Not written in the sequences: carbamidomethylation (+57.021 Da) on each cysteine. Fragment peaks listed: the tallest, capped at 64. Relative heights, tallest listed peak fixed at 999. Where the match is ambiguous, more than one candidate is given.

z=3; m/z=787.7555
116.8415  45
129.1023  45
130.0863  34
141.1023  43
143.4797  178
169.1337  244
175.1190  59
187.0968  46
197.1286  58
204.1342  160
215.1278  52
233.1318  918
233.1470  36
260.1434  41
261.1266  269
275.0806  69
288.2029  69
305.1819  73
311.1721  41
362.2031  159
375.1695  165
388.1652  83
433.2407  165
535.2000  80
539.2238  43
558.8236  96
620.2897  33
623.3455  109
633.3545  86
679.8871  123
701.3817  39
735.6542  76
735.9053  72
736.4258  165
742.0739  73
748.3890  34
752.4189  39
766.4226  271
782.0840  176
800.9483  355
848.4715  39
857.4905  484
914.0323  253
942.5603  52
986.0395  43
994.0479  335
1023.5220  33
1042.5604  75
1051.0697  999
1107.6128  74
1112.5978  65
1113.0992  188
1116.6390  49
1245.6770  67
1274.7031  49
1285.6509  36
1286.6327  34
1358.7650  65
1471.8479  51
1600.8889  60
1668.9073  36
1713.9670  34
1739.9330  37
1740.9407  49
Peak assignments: no ion series assigned
Hits: no confident match
Measured neutral mass: 2360.245 Da

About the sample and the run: Species of origin: Caenorhabditis elegans. The sample: treatment: BS3 cross-linking; dose: 0.5 mM BS3; extract: in-gel trypsin digest of cross-linked bands. The sample was digested using trypsin. Instrument for these spectra: Orbitrap Ascend.